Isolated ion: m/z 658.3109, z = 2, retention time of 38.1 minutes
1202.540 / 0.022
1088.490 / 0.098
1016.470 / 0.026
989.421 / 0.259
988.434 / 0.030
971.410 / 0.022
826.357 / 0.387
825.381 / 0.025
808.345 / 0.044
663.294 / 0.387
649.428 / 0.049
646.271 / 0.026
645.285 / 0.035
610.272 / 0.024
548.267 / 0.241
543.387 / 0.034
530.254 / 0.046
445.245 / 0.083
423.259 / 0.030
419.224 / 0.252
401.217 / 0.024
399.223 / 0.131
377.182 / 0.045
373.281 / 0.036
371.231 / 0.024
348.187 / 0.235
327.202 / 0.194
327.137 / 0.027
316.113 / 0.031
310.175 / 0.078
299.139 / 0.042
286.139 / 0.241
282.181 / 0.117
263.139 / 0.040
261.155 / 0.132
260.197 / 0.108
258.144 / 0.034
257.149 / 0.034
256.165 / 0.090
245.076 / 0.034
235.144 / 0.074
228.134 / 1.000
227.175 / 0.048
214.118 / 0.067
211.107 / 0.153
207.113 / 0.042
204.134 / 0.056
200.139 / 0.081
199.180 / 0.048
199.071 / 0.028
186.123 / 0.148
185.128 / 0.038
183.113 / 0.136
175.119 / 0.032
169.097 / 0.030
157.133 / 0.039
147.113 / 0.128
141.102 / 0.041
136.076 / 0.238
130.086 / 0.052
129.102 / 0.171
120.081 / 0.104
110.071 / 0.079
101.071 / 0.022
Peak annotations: y1 +K at 147.113; y2 +G at 204.134; y3 +G at 261.155; y4 +S at 348.187; y5 +A at 419.224; y6 +E at 548.267; y7 +N(deam) at 663.294; y8 +Y at 826.357; y9 +Y at 989.421; y10 +V at 1088.490; y11 +N at 1202.540; b2 +IN at 228.134; b3 +V at 327.202; y1-H2O at 129.102; y1-NH3 at 130.086; y2-H2O at 186.123; y5-H2O at 401.217; y6-H2O at 530.254; y7-H2O at 645.285; y7-NH3 at 646.271; y8-H2O at 808.345; y9-H2O at 971.410; b2-NH3 at 211.107; b3-NH3 at 310.175; a2 at 200.139; int NV at 214.118; int VY-CO at 235.144; int N(deam)E at 245.076; int VY at 263.139; int N(deam)EA at 316.113; int NVY at 377.182; Imm-Y at 136.076
Assignment: INVYYN(deam)EASGGK [confident, 99%]
Chemical formula: C58H86N14O21; Theoretical neutral mass: 1314.6092 Da; Precursor mass error: -1.5 ppm; Matched intensity: 72%; Bonds covered: 11 of 11; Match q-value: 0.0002; Observed mass: 1314.607 Da; Order not shown by the fragments: none

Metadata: Sample source (organism): Drosophila melanogaster. The digest was prepared with trypsin. Spectra were acquired by HCD fragmentation; the instrument was Q Exactive.